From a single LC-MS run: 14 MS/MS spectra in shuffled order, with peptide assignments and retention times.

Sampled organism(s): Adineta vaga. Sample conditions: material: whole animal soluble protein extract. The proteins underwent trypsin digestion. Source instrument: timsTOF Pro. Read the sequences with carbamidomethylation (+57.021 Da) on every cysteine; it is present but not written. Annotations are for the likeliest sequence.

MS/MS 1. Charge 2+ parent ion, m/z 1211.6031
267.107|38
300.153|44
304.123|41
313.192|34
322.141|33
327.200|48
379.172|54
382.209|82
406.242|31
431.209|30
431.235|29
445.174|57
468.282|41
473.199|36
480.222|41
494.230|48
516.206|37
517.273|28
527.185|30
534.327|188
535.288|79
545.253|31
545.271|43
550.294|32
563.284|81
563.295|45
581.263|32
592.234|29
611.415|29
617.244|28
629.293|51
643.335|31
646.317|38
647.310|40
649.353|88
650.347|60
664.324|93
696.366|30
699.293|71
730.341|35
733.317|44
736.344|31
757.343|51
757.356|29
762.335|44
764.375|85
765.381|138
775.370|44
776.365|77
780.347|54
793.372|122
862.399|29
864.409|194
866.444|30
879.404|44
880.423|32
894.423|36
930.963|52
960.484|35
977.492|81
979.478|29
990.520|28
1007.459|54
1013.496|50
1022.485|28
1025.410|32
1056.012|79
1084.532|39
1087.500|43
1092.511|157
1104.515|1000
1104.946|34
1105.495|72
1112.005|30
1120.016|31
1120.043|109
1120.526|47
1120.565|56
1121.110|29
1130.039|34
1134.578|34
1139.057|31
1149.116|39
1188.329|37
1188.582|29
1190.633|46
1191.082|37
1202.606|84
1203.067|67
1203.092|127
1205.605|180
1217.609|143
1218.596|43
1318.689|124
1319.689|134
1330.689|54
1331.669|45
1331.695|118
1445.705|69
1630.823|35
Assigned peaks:
  300.153 int(ALD)
  313.192 b3+
  382.209 b4-H2O+
  534.327 y5+
  535.288 a5+
  545.271 b5-H2O+
  563.284 b5+
  646.317 b6-H2O+
  647.310 b6-NH3+
  649.353 y6+
  664.324 b6+
  699.293 int(PQDDDK)
  764.375 y7+
  765.381 a7+
  775.370 b7-H2O+
  793.372 b7+
  864.409 b8+
  879.404 y8+
  960.484 b9-NH3+
  977.492 b9+
  1007.459 y9+
  1087.500 y10-NH3+
  1092.511 b10+
  1104.515 y10+
  1130.039 b21-NH3++
  1188.582 b11-NH3+
  1202.606 prec-H2O++
  1203.092 prec-NH3++
  1205.605 b11+
  1217.609 y11+
  1318.689 b12+
  1319.689 b12+ 13C
  1330.689 y12+
  1445.705 y13+
Match: AIQSYTEALDLLPQDDDKSTAK (prob. 99%)
RT: 67.3 min

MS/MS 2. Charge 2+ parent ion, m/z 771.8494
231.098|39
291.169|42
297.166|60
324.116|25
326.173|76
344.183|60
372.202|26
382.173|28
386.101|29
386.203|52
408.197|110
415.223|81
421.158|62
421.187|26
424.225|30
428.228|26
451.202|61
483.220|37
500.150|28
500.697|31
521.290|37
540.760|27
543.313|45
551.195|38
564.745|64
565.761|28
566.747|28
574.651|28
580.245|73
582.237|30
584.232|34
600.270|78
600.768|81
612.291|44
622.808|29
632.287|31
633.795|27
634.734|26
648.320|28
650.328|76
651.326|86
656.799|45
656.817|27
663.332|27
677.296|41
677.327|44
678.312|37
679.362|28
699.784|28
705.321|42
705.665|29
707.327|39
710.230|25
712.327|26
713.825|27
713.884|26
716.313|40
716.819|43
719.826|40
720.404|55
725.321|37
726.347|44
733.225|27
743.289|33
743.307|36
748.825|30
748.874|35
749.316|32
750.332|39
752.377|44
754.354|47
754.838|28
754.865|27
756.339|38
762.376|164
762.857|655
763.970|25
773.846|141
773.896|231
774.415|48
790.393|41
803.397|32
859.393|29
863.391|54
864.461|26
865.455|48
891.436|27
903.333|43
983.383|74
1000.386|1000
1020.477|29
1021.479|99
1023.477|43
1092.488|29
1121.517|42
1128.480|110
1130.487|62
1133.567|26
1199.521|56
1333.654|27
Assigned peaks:
  231.098 b2+
  291.169 y3+
  326.173 b3-H2O+
  344.183 b3+
  415.223 b4+
  421.158 int(PCY)
  451.202 y4+
  500.697 y8++
  543.313 b5+
  564.745 y9++
  580.245 y5+
  600.270 y10++
  600.768 y10++ 13C
  656.799 y11++
  707.327 y12++
  710.230 int(PCYEC)
  743.307 y6+
  762.857 prec-H2O++
  903.333 y7+
  1000.386 y8+
  1092.488 b9+
  1128.480 y9+
  1199.521 y10+
Match: ETIAKPCYECSGK (prob. 99%)
RT: 16.0 min

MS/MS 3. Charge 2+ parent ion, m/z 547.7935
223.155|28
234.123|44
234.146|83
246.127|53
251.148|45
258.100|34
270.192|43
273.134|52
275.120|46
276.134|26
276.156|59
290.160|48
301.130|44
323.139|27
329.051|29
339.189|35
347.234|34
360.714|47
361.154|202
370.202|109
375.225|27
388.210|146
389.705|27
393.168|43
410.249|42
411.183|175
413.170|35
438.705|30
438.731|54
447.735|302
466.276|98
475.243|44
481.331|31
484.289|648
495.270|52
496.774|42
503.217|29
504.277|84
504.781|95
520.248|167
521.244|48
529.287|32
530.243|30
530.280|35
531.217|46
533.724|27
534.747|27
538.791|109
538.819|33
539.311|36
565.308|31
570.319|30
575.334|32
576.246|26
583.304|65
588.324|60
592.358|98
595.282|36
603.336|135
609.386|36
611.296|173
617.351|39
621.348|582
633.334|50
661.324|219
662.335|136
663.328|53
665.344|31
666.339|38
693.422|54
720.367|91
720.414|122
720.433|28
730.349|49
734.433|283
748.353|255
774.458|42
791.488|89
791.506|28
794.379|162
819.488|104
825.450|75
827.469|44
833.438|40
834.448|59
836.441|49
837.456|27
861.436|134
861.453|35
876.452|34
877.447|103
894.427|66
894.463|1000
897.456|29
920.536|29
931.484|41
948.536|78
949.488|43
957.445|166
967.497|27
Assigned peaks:
  223.155 int(IH-CO)
  234.146 y2+
  251.148 int(IH)
  347.234 y3+
  361.154 b3+
  388.210 int(IHH)
  411.183 int(CIH)
  438.731 y7-H2O++
  447.735 y7++
  466.276 y4-H2O+
  475.243 int(HHLS)
  484.289 y4+
  495.270 y8-H2O++
  504.277 y8++
  504.781 y8++ 13C
  538.791 prec-H2O++
  583.304 a5+
  603.336 y5-H2O+
  611.296 b5+
  621.348 y5+
  720.367 a6+
  730.349 b6-H2O+
  734.433 y6+
  748.353 b6+
  861.436 b7+
  876.452 y7-H2O+
  894.463 y7+
Match: SICIHHLSK (prob. 99%)
Probable second peptide in the scan: RLPPQQVEK (2+), giving b2+ 270.192, y2+ 276.156, y3+ 375.225, b5+ 592.358, b6+ 720.414, b7+ 819.488, y7+ 825.450
RT: 7.3 min

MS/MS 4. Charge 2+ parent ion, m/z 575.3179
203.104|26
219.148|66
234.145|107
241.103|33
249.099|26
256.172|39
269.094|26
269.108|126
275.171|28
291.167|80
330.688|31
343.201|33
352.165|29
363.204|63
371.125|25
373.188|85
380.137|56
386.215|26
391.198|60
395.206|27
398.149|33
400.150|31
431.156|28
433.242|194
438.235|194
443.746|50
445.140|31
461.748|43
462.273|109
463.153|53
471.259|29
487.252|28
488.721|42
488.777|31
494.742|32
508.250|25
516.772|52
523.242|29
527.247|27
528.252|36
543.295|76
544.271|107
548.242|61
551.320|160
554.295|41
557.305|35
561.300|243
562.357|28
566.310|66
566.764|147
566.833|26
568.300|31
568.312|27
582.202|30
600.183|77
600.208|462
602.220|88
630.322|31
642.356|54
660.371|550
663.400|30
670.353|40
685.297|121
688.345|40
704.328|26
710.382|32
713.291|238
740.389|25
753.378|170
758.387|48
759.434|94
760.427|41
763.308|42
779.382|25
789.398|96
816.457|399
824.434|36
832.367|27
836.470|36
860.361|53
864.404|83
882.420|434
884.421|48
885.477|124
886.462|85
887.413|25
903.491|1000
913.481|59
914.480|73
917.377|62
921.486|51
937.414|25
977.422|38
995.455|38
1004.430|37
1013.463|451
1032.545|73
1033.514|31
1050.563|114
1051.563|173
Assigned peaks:
  219.148 a2+
  275.171 y2+
  330.688 y6++
  343.201 int(SGVV)
  363.204 a4+
  373.188 b4-H2O+
  391.198 b4+
  433.242 y4+
  516.772 y10-H2O++
  543.295 y5-H2O+
  544.271 y5-NH3+
  561.300 y5+
  566.310 prec-H2O++
  642.356 y6-H2O+
  660.371 y6+
  759.434 y7+
  816.457 y8+
  885.477 y9-H2O+
  886.462 y9-NH3+
  903.491 y9+
  1032.545 y10-H2O+
  1050.563 y10+
Match: VFSGVVQTGQK (prob. 99%)
Probable second peptide in the scan: HMESDIFGSK (2+), giving y2+ 234.145, b2+ 269.108, y3+ 291.167, b3+ 398.149, y4+ 438.235, y5+ 551.320, b5+ 600.208, b6+ 713.291, y7+ 753.378, b7+ 860.361, y8+ 882.420, b8+ 917.377, y9+ 1013.463
RT: 25.1 min

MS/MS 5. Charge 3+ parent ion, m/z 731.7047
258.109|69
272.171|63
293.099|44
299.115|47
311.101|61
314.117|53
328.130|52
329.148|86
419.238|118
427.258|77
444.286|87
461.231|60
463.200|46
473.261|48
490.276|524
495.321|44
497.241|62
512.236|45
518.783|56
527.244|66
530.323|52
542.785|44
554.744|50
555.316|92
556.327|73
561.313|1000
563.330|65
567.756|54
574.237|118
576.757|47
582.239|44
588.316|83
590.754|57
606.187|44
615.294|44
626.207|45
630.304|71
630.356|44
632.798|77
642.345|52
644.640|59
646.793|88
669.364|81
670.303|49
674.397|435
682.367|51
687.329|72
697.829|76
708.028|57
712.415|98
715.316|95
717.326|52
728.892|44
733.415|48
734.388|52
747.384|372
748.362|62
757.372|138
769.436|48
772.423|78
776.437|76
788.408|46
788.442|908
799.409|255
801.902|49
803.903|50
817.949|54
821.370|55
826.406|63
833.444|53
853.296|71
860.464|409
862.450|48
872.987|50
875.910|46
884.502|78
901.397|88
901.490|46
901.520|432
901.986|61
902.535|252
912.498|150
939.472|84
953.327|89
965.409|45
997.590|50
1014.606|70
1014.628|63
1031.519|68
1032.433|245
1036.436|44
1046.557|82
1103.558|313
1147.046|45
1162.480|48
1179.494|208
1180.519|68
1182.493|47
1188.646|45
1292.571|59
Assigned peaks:
  258.109 int(EQ)
  272.171 y2+
  419.238 y3+
  427.258 b4+
  490.276 y4+
  555.316 b5+
  561.313 y5+
  642.345 b6+
  674.397 y6+
  757.372 b7+
  788.442 y7+
  884.502 y8-NH3+
  901.520 y8+
  997.590 y9-NH3+
  1014.606 y9+
  1031.519 y18-H2O++
  1032.433 b9+
  1162.480 b10-NH3+
  1179.494 b10+
  1292.571 b11+
Match: LLAEQSDCDFILNIAAFPR (prob. 99%)
RT: 92.8 min

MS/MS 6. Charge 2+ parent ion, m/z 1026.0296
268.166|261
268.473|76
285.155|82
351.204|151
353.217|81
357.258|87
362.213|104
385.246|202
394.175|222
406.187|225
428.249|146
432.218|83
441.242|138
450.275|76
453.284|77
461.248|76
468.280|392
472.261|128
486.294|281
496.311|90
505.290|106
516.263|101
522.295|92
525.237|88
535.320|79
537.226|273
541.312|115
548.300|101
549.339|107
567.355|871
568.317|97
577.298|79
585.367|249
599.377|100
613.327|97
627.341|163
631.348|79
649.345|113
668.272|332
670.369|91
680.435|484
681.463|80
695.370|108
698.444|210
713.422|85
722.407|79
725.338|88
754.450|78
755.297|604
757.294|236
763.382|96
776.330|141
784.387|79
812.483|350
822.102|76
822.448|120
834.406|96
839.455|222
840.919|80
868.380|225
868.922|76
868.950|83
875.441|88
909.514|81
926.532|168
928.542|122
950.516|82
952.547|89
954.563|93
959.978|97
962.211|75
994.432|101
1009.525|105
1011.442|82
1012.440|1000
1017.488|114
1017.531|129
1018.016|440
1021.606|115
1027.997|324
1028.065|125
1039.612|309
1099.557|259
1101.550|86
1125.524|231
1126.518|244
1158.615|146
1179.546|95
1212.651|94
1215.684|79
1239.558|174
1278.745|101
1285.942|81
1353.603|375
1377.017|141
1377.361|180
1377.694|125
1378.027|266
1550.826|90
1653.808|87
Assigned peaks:
  268.166 b3-H2O+
  285.155 int(NIG)
  385.246 b4+
  406.187 y3+
  428.249 int(TVLN)
  468.280 b5-H2O+
  486.294 b5+
  537.226 y4+
  567.355 b6-H2O+
  585.367 b6+
  668.272 y5+
  680.435 b7-H2O+
  698.444 b7+
  725.338 y13-NH3++
  755.297 y6+
  812.483 b8+
  868.380 y7+
  909.514 b9-NH3+
  926.532 b9+
  994.432 y9-H2O+
  1012.440 y9+
  1017.531 prec-NH3++
  1021.606 b10-H2O+
  1039.612 b10+
  1125.524 y10+
  1126.518 y10+ 13C
  1239.558 y11+
  1278.745 b13-H2O+
  1353.603 y12+
Match: ATLVTVLNNIGSISMMCAR (prob. 99%)
RT: 91.0 min

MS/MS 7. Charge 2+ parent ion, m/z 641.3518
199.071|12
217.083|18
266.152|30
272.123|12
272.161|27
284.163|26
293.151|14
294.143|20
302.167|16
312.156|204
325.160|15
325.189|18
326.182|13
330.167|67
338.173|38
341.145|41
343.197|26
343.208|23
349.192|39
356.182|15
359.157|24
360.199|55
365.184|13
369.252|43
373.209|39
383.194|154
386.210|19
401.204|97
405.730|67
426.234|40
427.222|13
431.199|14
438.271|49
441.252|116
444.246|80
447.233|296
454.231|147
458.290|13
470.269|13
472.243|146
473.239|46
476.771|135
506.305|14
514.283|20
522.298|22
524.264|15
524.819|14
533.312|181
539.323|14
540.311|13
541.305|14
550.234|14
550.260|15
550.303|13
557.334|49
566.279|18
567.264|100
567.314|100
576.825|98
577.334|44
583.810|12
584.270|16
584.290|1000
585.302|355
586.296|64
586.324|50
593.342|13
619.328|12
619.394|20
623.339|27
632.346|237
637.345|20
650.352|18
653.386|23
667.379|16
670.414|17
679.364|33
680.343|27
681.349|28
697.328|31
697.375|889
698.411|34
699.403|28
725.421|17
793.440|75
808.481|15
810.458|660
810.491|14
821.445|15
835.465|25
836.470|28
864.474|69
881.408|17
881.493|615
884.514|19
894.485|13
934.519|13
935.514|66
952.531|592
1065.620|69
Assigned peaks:
  199.071 b2-H2O+
  217.083 b2+
  272.161 int(SIA)
  312.156 b3-H2O+
  330.167 b3+
  343.197 int(SIAA)
  349.192 y6++
  360.199 y3+
  369.252 int(IAAL)
  373.209 a4+
  383.194 b4-H2O+
  401.204 b4+
  405.730 y7++
  441.252 y8++
  444.246 a5+
  447.233 y4+
  454.231 b5-H2O+
  472.243 b5+
  476.771 y9++
  533.312 y10++
  566.279 y5-H2O+
  567.264 y5-NH3+
  567.314 b6-H2O+
  576.825 y11++
  584.290 y5+
  632.346 prec-H2O++
  670.414 a7+
  679.364 y6-H2O+
  680.343 y6-NH3+
  697.375 y6+
  698.411 b7+
  793.440 y7-NH3+
  810.458 y7+
  835.465 b8+
  864.474 y8-NH3+
  881.493 y8+
  934.519 y9-H2O+
  935.514 y9-NH3+
  952.531 y9+
  1065.620 y10+
Match: ESIAALIHSGQR (prob. 99%)
RT: 36.8 min

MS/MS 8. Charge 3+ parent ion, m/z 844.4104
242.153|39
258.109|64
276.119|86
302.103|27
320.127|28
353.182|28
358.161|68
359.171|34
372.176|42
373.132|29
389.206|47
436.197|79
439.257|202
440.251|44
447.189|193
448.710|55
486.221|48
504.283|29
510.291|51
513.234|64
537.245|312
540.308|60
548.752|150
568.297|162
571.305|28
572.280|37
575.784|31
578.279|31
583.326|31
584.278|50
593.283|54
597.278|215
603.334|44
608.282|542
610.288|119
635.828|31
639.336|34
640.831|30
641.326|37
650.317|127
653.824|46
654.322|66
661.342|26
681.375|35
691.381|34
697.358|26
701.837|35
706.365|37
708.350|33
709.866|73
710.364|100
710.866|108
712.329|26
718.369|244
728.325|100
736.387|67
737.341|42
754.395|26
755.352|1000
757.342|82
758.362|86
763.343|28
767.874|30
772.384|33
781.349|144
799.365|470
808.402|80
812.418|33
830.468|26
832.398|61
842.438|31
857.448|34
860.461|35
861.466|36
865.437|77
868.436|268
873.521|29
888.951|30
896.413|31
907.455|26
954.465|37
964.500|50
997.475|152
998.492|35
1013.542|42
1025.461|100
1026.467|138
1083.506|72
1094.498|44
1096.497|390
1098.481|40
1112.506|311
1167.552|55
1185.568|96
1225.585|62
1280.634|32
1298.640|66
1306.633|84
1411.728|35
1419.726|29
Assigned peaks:
  353.182 int(PPSA)
  358.161 int(IDE)
  436.197 y3+
  439.257 int(PLID)
  447.189 b4+
  537.245 y4+
  568.297 int(PLIDE)
  608.282 y5+
  718.369 y12++
  728.325 b7+
  737.341 y6-H2O+
  755.352 y6+
  781.349 b8-H2O+
  799.365 b8+
  868.436 y7+
  896.413 b9+
  997.475 y8+
  1025.461 b10+
  1094.498 y9-H2O+
  1096.497 b11+
  1112.506 y9+
  1225.585 y10+
  1306.633 b13+
  1419.726 b14+
Match: SPFDPPSAPEAPLIDEIFATTCR (prob. 85%) or PSFDPPSAPEAPLIDEIFATTCR (prob. 10%)
The order of two neighbouring residues is in doubt.
RT: 96.1 min

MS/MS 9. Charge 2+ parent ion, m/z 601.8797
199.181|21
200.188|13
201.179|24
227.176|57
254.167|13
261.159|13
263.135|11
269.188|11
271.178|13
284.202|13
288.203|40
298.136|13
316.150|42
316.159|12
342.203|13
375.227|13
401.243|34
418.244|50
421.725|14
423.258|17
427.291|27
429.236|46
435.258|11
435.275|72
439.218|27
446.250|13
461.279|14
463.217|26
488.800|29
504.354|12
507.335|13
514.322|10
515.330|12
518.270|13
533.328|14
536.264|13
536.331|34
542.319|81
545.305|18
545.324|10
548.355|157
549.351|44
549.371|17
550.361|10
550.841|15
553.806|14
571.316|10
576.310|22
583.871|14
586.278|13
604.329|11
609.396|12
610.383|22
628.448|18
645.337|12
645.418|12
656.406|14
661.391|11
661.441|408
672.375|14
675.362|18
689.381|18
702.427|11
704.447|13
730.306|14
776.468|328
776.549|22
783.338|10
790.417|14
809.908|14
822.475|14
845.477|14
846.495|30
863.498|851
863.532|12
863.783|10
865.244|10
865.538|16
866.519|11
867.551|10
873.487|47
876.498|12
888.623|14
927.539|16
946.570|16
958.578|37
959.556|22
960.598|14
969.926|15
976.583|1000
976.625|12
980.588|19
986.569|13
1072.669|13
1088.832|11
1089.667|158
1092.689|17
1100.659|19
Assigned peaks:
  199.181 a2+
  227.176 b2+
  261.159 int(IF)
  271.178 y2-NH3+
  288.203 y2+
  316.150 int(LSD)
  342.203 int(DII)
  418.244 y3-NH3+
  427.291 b4+
  429.236 int(LLSD)
  435.275 y3+
  488.800 y8++
  514.322 a5+
  536.331 y9-H2O++
  542.319 b5+
  548.355 y4+
  661.441 y5+
  776.468 y6+
  863.498 y7+
  958.578 y8-H2O+
  959.556 y8-NH3+
  976.583 y8+
  1089.667 y9+
Match: ILLSDIIFLR (prob. 99%)
RT: 92.3 min

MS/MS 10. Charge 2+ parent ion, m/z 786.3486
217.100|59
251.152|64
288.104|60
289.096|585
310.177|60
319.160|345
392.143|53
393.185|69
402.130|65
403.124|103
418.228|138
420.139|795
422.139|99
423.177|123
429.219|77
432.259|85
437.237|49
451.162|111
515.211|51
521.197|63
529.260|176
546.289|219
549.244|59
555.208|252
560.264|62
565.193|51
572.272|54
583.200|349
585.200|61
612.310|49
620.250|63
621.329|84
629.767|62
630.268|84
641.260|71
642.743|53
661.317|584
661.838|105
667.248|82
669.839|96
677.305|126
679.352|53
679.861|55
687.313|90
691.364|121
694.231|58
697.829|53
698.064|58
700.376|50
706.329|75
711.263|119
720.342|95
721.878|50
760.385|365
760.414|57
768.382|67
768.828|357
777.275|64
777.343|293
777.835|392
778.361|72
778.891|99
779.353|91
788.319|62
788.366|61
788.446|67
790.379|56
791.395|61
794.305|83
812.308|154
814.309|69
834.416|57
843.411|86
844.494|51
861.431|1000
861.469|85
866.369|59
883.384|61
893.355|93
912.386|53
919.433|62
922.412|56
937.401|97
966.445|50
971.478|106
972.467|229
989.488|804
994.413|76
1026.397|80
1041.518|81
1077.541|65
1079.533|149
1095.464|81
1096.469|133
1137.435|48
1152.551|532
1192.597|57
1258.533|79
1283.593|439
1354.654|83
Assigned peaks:
  289.096 b2+
  319.160 y3+
  392.143 a3+
  402.130 b3-H2O+
  418.228 y4+
  420.139 b3+
  529.260 y5-NH3+
  546.289 y5+
  555.208 a4+
  565.193 b4-H2O+
  583.200 b4+
  661.317 y6+
  694.231 b5-NH3+
  706.329 y12++
  711.263 b5+
  777.343 prec-H2O++
  777.835 prec-NH3++
  843.411 y8-H2O+
  861.431 y8+
  893.355 b7-H2O+
  971.478 y9-H2O+
  972.467 y9-NH3+
  989.488 y9+
  1026.397 b8+
  1137.435 b9-NH3+
  1152.551 y10+
  1283.593 y11+
Match: CQMYQSIDQVGDK (prob. 99%)
RT: 32.6 min

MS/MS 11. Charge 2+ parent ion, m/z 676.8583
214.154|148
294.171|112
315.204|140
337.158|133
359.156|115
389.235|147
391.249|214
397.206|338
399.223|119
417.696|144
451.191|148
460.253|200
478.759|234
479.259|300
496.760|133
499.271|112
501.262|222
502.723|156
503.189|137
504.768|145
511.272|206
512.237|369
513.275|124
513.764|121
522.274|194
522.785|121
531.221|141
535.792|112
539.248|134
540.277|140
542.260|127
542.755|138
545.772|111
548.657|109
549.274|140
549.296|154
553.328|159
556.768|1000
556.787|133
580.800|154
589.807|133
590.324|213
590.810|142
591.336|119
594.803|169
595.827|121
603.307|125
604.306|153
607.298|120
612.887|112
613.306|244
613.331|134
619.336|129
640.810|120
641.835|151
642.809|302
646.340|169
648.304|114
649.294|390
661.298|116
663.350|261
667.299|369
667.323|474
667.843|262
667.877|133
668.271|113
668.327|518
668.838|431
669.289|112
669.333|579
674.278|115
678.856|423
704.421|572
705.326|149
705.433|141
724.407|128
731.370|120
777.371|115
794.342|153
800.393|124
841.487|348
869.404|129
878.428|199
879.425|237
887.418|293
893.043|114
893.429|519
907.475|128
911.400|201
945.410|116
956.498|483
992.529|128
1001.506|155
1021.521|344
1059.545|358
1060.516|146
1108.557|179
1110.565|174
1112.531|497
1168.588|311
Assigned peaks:
  294.171 b2+
  397.206 y3+
  478.759 b8++
  479.259 int(IIHD)
  503.189 int(HDSY)
  512.237 y4+
  513.275 b9-H2O++
  513.764 b9-NH3++
  522.274 b9++
  591.336 b5+
  594.803 b10-H2O++
  649.294 y5+
  663.350 int(PSIIHD)
  667.843 prec-H2O++
  704.421 b6+
  841.487 b7+
  956.498 b8+
  1059.545 y9+
Match: HRPSIIHDSYK (prob. 95%)
RT: 12.4 min

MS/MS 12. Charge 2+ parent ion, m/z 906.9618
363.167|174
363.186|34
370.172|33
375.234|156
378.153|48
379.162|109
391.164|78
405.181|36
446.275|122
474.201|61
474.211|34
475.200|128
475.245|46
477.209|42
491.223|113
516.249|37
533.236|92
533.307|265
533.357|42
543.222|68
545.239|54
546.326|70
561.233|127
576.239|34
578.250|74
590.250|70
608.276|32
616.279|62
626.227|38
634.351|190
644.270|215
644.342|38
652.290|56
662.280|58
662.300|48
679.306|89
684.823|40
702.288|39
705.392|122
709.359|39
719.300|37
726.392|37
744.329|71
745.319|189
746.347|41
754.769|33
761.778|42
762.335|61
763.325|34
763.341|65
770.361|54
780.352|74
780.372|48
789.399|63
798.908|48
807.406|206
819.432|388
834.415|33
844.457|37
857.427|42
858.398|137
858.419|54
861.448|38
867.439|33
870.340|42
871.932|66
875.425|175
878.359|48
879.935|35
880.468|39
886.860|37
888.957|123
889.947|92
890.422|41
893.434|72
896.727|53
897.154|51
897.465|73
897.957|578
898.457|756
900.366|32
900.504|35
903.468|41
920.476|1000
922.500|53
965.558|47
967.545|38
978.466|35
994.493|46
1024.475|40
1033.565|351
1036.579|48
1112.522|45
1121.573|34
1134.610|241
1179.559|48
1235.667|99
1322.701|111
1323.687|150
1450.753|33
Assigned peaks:
  363.167 b3+
  375.234 y3+
  379.162 int(YQS)
  446.275 y4+
  474.201 b4-NH3+
  491.223 b4+
  533.307 y5+
  561.233 b5-NH3+
  578.250 b5+
  634.351 y6+
  662.280 b6-NH3+
  679.306 b6+
  705.392 y7+
  762.335 b7-H2O+
  763.325 b7-NH3+
  780.352 b7+
  798.908 y15-NH3++
  807.406 y15++
  819.432 y8+
  834.415 y16-NH3++
  875.425 b8-H2O+
  893.434 b8+
  897.957 prec-H2O++
  898.457 prec-NH3++
  903.468 y9-NH3+
  920.476 y9+
  994.493 b9+
  1033.565 y10+
  1134.610 y11+
  1179.559 b11+
  1235.667 y12+
  1322.701 y13+
  1450.753 y14+
Match: QAYQSTTITNATSASIR (prob. 99%)
RT: 37.2 min

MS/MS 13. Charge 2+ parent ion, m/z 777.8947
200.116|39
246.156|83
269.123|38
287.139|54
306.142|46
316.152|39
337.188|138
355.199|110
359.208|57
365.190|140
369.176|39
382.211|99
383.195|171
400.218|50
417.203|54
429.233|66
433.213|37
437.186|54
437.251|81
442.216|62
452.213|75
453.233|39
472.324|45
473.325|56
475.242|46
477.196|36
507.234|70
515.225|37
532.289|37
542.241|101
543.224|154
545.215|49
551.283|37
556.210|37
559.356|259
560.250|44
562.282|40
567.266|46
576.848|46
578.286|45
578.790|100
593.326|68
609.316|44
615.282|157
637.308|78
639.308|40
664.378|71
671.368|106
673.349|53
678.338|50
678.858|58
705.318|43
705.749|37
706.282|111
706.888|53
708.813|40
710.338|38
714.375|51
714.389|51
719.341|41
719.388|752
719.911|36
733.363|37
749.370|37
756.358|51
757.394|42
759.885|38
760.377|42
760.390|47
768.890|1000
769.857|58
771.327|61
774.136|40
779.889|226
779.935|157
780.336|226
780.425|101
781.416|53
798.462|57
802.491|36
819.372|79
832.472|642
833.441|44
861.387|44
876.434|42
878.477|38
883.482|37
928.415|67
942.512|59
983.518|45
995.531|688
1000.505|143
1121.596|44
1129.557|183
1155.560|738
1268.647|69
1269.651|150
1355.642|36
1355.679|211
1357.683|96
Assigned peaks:
  246.156 y2+
  269.123 b3-H2O+
  287.139 b3+
  382.211 b4-H2O+
  383.195 b4-NH3+
  400.218 b4+
  437.186 int(ICY)
  472.324 y4+
  542.241 b5-H2O+
  543.224 b5-NH3+
  559.356 y5+
  560.250 b5+
  578.286 y9++
  678.338 y11++
  706.282 b6-NH3+
  719.388 y6+
  768.890 prec-H2O++
  819.372 b7-NH3+
  832.472 y7+
  995.531 y8+
  1155.560 y9+
  1268.647 y10+
  1355.679 y11+
Match: QASICYLCSLIAR (prob. 99%)
RT: 72.2 min

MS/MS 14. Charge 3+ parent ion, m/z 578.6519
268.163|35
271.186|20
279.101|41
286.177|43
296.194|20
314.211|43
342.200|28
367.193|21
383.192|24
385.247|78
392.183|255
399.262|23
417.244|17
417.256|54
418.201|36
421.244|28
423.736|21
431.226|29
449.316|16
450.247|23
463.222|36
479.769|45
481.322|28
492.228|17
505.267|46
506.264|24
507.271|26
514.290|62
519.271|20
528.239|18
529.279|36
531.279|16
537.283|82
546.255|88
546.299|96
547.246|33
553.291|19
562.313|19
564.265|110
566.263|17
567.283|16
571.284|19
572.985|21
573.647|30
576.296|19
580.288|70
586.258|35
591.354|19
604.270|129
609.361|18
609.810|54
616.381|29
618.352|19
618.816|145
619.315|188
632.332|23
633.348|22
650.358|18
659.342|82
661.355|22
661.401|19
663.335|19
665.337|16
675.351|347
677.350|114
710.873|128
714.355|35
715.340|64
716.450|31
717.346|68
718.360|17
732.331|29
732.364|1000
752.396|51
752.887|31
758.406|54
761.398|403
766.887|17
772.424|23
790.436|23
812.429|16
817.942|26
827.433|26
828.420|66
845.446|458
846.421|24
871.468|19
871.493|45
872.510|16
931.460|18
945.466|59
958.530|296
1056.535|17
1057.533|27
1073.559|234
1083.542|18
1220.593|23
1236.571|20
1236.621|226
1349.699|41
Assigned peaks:
  286.177 int(ITA)
  296.194 b3-H2O+
  314.211 b3+
  342.200 int(DLL)
  385.247 b4+
  392.183 int(IYD)
  399.262 int(ITAI)
  417.256 y3+
  463.222 int(AIYD)
  479.769 y8++
  505.267 int(IYDL)
  529.279 y4-NH3+
  537.283 y9++
  546.299 y4+
  609.810 y10-H2O++
  618.816 y10++
  619.315 y10++ 13C
  710.873 y12++
  714.355 y6-H2O+
  715.340 y6-NH3+
  732.364 y6+
  752.396 y13-H2O++
  752.887 y13-NH3++
  758.406 b7-H2O+
  761.398 y13++
  817.942 y14++
  827.433 y7-H2O+
  828.420 y7-NH3+
  845.446 y7+
  871.493 b8-H2O+
  958.530 y8+
  1056.535 y9-NH3+
  1073.559 y9+
  1236.621 y10+
  1349.699 y11+
Match: VITAIYDLLGEENRK (prob. 99%)
RT: 68.9 min